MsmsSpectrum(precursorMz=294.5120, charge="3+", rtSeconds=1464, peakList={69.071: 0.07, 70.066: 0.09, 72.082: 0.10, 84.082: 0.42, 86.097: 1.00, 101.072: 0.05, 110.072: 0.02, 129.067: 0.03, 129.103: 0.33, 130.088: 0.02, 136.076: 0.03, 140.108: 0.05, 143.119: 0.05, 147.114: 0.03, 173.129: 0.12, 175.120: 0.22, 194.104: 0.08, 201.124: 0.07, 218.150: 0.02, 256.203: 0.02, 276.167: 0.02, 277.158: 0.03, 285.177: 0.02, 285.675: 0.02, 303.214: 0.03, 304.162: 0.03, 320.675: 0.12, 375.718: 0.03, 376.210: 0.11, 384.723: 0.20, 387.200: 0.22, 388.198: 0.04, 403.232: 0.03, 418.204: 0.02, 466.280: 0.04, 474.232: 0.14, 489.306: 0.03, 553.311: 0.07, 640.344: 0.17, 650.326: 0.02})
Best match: IKSSYKR, probability 0.99
Monoisotopic mass: 880.5131 Da | Mass error: +1.3 ppm | Explained intensity: 59% | Cleavages seen: 6 of 6 | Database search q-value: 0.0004
Identified fragments:
84.082 → immonium K-NH3
86.097 → immonium L/I
136.076 → immonium Y
175.120 → y1+
277.158 → y4++
303.214 → y2+
320.675 → y5++
375.718 → y6-H2O++
376.210 → y6-NH3++
384.723 → y6++
466.280 → y3+
553.311 → y4+
640.344 → y5+

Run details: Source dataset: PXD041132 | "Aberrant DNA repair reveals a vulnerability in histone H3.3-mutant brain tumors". Organism of origin: Homo sapiens. Protease: trypsin. MS/MS on Q Exactive HF, fragmentation by HCD.